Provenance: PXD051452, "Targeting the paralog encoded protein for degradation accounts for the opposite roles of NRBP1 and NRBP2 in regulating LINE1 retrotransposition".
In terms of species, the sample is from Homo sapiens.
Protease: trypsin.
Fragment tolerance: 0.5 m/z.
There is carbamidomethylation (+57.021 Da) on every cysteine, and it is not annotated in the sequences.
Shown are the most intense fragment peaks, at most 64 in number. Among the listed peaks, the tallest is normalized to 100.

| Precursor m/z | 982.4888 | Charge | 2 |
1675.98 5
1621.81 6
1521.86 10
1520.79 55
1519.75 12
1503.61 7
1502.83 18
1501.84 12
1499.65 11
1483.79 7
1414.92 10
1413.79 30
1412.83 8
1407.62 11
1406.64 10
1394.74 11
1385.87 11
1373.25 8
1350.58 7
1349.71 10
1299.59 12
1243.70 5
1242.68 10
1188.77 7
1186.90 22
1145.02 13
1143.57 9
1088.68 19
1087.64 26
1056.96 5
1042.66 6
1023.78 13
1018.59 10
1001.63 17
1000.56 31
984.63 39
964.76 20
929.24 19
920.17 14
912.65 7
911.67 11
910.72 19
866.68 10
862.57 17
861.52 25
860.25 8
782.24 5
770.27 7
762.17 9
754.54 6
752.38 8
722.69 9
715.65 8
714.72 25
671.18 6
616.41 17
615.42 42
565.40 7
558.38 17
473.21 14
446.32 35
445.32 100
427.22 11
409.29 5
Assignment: TIEECEVILM(+31.99)VGLPGSGK (prob. 40%)
Precursor neutral mass: 1962.963 Da
Peak identities: 445.32 (y5) | 615.42 (y7) | 446.32 (y5 13C) | 1087.64 (b9) | 861.52 (b7) | 1088.68 (b9 13C) | 558.38 (y6) | 616.41 (y7 13C) | 862.57 (b7 13C) | 473.21 (b4) | 1519.75 (b13) | 1501.84 (b13-18) | 427.22 (y5-18) | 1349.71 (b11) | 866.68 (y16-18^2) | 1406.64 (b12) | 1350.58 (b11 13C)